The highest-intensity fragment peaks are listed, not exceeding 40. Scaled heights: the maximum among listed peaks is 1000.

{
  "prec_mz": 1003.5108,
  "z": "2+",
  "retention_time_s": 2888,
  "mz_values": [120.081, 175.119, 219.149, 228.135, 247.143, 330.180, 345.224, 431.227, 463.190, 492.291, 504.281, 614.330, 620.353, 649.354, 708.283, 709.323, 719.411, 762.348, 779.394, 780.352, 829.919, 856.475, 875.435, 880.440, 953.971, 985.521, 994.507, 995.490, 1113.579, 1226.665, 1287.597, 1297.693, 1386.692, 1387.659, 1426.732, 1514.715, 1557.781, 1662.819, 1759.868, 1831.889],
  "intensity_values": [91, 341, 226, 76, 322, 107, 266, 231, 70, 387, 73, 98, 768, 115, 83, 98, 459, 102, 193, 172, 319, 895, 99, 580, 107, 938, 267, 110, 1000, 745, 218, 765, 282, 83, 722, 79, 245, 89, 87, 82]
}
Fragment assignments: 175.119: y1 | 345.224: y3 | 492.291: y4 | 620.353: y5 | 719.411: y6 | 856.475: y7 | 985.521: y8 | 1113.579: y9 | 1226.665: y10 | 1297.693: y11 | 649.354: y11^2+ | 1426.732: y12 | 1557.781: y13 | 779.394: y13^2+ | 829.919: y14^2+ | 1759.868: y15 | 880.440: y15^2+ | 953.971: y16^2+ | 247.143: b2 | 709.323: b6 | 780.352: b7 | 1287.597: b11 | 1386.692: b12 | 1514.715: b13 | 1831.889: b16 | 330.180: b3-H2O | 431.227: b4-H2O | 762.348: b7-H2O | 875.435: b8-H2O | 219.149: a2 | 994.507: prec-H2O^2+ | 228.135: internal VQ | 120.081: immonium F
Putative peptide: VFTTMEALQEHVQFGIR [firm]
Modifications: none
Calculated mass: 2005.0091 Da
Share of listed intensity explained: 95%
Backbone bonds with an ion: 15 of 16
Protein: Protein FAM170A (FAM170A, A1A519)
Observed mass: 2005.007 Da

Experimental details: Sample from Homo sapiens. Digestion protease: trypsin. Fragmented by HCD.